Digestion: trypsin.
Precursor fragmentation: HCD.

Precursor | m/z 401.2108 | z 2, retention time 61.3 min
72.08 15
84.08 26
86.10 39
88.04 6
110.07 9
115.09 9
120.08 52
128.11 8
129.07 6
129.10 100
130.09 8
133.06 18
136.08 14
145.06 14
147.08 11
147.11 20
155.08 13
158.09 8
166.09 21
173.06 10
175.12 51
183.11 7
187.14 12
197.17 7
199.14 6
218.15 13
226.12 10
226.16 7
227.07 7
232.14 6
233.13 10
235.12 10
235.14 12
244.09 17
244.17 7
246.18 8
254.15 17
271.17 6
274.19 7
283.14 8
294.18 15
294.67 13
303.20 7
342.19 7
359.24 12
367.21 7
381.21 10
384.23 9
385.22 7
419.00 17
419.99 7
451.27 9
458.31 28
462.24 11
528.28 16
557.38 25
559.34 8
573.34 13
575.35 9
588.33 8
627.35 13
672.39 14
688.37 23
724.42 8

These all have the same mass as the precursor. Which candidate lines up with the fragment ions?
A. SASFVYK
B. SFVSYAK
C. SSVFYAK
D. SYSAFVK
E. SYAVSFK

C fits best.

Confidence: confident
Peak labels: y1 at 147.11; y2 at 218.15; y3 at 381.21; y4 at 528.28; y5 at 627.35; y1-H2O at 129.10; y1-NH3 at 130.09; a2 at 147.08; imm V at 72.08; imm K-NH3 at 84.08; imm F at 120.08; imm Y at 136.08